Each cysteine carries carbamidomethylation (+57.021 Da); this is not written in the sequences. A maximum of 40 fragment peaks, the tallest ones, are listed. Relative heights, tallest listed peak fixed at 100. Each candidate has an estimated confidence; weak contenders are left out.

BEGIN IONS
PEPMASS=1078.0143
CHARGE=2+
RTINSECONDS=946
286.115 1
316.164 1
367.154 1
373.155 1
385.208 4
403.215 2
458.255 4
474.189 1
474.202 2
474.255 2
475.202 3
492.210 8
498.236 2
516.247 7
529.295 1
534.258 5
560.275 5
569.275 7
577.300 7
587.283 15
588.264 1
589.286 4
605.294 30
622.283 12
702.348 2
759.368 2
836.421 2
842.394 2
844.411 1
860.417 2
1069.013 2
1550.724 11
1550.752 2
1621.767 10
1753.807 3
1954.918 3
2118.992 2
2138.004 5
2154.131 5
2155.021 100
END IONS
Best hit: LSTTMAPGTAEGTTTITQDMK
Confidence: 0.90
Not ruled out: -
Precursor mass error: -2.0 ppm
Explained intensity: 77%
Backbone bonds with an ion: 9 of 20
Taxon: Akkermansia muciniphila
Neutral mass: 2154.014 Da
Cleavage: one end was not made by the enzyme
Order not fixed by the main ion series: L1-S2, A10-T14, T15-I16, T17-K21
What each peak is:
m/z 385.208: b4-H2O
m/z 403.215: b4
m/z 516.247: b5-H2O
m/z 534.258: b5
m/z 577.300: a6
m/z 587.283: b6-H2O
m/z 605.294: b6
m/z 622.283: y5
m/z 702.348: b7
m/z 759.368: b8
m/z 836.421: y7
m/z 860.417: b9
m/z 1069.013: p-H2O++
m/z 1550.724: y15
m/z 1621.767: y16
m/z 1954.918: y19
m/z 2155.021: p

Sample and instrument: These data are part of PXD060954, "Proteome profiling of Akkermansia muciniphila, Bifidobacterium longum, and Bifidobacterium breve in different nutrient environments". The sample was sourced from Akkermansia muciniphila ATCC BAA-835. Experimental condition: strain: ATCC BAA-835; treatment: monoculture; medium: BHI base medium; material: cell pellet; time: 24 h. Proteolysis was carried out with trypsin. For these measurements the instrument was timsTOF Pro.